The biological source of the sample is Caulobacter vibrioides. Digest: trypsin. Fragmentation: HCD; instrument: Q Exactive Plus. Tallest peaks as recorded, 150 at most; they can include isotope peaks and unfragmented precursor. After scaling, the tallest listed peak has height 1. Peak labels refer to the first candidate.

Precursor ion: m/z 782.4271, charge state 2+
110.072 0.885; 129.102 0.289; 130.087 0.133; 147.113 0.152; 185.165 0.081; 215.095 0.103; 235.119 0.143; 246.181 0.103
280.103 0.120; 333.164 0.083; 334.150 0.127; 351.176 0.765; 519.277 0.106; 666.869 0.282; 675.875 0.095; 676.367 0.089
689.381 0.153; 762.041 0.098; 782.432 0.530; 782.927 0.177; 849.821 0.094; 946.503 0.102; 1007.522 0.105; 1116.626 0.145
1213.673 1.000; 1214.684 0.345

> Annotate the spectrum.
{"110.072": "H immonium", "129.102": "y(1)-18", "130.087": "y(1)-17", "147.113": "y(1)", "235.119": "internal HP", "246.181": "y(2)", "333.164": "b(3)-18", "334.150": "b(3)-17", "351.176": "b(3)", "519.277": "y(5)", "666.869": "y(13)-18^2", "675.875": "y(13)^2", "689.381": "y(7)", "782.432": "prec^2", "782.927": "prec^2+i", "946.503": "b(9)", "1116.626": "y(11)", "1213.673": "y(12)", "1214.684": "y(12)+i"}

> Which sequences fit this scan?
VNHPSQVLAVGDTVK - very high

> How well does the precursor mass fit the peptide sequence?
A theoretical m/z of 782.4281 puts the error at -1.3 ppm.

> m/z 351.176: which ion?
m/z 351.176 = b(3); the first 3 residues (VNH), charge 1+.